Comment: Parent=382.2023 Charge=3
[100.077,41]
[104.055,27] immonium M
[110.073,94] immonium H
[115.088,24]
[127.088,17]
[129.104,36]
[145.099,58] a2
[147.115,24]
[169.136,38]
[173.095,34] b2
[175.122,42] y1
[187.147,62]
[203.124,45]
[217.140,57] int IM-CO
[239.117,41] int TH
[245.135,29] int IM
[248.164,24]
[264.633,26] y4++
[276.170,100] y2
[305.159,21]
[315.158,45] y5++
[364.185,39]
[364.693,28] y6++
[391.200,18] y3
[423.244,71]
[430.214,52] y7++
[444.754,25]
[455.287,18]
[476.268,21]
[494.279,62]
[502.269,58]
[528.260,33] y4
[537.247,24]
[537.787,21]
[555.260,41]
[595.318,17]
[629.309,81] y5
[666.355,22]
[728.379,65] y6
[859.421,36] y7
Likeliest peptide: ATIMVTHDTR (prob. 99%)
PTMs: none; Molecular formula: C47H81N15O16S; Calculated mass: 1143.5706 Da; Precursor error: +12.6 ppm; Explained intensity: 53%; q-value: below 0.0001; Precursor neutral mass: 1143.585 Da; Residues the ladder does not order: A1-T2

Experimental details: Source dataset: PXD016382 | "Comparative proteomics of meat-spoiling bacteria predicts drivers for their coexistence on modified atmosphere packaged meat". Experimental condition: material: bacterial cells; medium: meat simulation medium; time: exponential growth phase. Digestion was done with trypsin. The peptide ions were fragmented by HCD; the mass spectrometer was Q Exactive HF-X.